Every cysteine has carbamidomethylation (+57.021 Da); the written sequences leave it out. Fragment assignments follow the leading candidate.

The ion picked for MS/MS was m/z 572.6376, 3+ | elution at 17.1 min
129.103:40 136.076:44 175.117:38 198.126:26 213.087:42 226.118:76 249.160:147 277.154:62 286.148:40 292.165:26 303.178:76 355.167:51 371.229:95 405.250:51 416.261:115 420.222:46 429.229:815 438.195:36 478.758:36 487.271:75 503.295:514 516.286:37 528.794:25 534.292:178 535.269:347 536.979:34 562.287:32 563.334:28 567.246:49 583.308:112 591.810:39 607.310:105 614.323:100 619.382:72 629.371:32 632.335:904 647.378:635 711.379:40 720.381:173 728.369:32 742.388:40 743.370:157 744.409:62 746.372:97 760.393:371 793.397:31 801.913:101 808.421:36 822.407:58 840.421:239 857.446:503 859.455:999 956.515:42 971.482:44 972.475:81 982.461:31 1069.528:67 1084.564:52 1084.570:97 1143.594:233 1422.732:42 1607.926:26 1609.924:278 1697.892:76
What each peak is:
175.12 → y1
303.18 → y2
416.26 → y3
503.30 → y4
632.34 → y5
760.39 → y6
857.45 → y7
429.23 → y7^2+
972.48 → y8
1069.53 → y9
535.27 → y9^2+
591.81 → y10^2+
720.38 → y12^2+
801.91 → y13^2+
277.15 → b2
405.25 → b3
534.29 → b4
647.38 → b5
859.46 → b7
956.52 → b8
478.76 → b8^2+
1084.57 → b9
607.31 → b10^2+
286.15 → y2-17
614.32 → y5-18
742.39 → y6-18
743.37 → y6-17
840.42 → y7-17
420.22 → y7-18^2+
1422.73 → y12-17
711.38 → y12-18^2+
793.40 → y13-17^2+
516.29 → b4-18
629.37 → b5-18
249.16 → a2
619.38 → a5
198.13 → int. PQ-28
213.09 → int. PD
226.12 → int. PQ
292.17 → int. YK
371.23 → int. KEL
438.20 → int. PDPQ
567.25 → int. PDPQE
136.08 → immonium Y
Top hit: LYKELPDPQESIQR, 99%
Calculated monoisotopic mass: 1714.8890 Da
Share of listed intensity explained: 85%
Bonds covered: 13 of 13
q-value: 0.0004
Protein match: Serotransferrin (TF, Q29443)
Protein positions: 153-166
Neutral mass: 1714.891 Da
Residues the ladder does not order: none

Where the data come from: For digestion, trypsin was used. MS used: TripleTOF 5600.